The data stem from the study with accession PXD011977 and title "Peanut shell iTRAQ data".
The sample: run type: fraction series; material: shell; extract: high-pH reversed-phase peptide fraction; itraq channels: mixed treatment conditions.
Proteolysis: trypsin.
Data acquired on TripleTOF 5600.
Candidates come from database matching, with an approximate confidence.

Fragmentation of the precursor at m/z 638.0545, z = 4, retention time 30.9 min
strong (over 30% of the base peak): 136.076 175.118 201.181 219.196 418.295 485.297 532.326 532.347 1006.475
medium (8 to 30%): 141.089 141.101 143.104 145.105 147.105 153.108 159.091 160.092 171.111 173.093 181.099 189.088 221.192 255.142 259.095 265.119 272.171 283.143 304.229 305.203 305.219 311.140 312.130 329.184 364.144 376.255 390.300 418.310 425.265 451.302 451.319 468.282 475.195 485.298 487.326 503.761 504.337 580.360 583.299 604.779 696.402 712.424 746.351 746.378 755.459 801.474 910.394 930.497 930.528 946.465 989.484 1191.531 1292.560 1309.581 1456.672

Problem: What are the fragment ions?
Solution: y1 +R (175.12), y2 +P (272.17), y4 +GR (485.30), y8 (1006.48), y10 2+ +SD (604.78), y11 +T (1309.58), y12 +F (1456.67), y15 2+ +AEY (910.39), b1 +(itraq8)-L (418.30), b2 +N (532.35), b5 +PTA (801.47), b6 +E (930.53), y2-NH3 (255.14), y5-NH3 (583.30), y6-NH3 (746.35), y10-NH3 (1191.53), y11-NH3 (1292.56), b4-H2O (712.42), a1 (390.30), a2 (504.34), internal-TA (173.09), internal-TS (189.09), internal-YF-CO (283.14), internal-YF (311.14), imm(Y) (136.08), imm(W) (159.09)

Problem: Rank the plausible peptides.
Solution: (itraq8)-LNPTAEYFTSDGWYDGRPR
Assignment confidence: 99%

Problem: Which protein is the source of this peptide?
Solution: 1,4-alpha-glucan-branching enzyme 1, chloroplastic/amyloplastic (Ahy_A06g028110, A0A445CQC8), residues 811 to 829.

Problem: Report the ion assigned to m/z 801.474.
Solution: m/z 801.474 is b5: the first 5 residues (LNPTA), charge 1+.

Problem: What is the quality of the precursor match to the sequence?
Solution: The calculated m/z is 638.0645, so the error is -15.7 ppm.

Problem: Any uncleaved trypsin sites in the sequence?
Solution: None were missed.